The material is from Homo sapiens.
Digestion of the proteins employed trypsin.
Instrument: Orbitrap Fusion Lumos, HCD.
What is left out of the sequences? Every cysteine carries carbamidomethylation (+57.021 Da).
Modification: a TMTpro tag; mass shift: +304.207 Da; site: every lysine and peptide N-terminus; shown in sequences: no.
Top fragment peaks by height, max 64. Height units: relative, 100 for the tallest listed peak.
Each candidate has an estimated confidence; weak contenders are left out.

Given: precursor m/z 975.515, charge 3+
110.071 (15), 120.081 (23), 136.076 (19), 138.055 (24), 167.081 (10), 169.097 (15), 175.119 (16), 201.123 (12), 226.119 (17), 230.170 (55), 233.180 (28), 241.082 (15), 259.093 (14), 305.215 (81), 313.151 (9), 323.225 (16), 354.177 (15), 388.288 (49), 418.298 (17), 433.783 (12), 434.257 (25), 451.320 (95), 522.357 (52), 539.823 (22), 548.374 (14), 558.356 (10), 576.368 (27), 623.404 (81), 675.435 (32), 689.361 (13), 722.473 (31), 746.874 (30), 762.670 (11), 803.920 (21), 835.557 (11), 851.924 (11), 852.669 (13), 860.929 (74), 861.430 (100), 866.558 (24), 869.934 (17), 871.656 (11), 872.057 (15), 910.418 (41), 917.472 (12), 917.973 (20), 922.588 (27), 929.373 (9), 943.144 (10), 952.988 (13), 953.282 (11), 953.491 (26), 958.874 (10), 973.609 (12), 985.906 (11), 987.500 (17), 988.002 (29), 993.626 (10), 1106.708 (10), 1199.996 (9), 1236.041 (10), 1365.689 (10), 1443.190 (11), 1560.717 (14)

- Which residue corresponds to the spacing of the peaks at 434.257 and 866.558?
  Gap of 432.301 observed, consistent with residue mass 432.302 for lysine (K) with a TMTpro tag.

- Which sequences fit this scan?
  1. EKPDS(+79.97)DDDLDIASLVTAK	almost certain

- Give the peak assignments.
  305.215 is cleaved tag, 433.783 is b_2++, 434.257 is b_1, 451.320 is y_1, 522.357 is y_2, 539.823 is b_4++, 623.404 is y_3, 689.361 is b_7-H3PO4++, 722.473 is y_4, 746.874 is b_8-H3PO4++, 835.557 is y_5, 860.929 is b_10-H3PO4++, 861.430 is b_10-H3PO4++ M+1, 866.558 is b_2, 917.472 is b_11-H3PO4++, 917.973 is b_11-H3PO4++ M+1, 922.588 is y_6, 952.988 is b_12-H3PO4++, 953.491 is b_12-H3PO4++ M+1, 993.626 is y_7, 1106.708 is y_8

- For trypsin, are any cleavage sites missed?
  None were missed.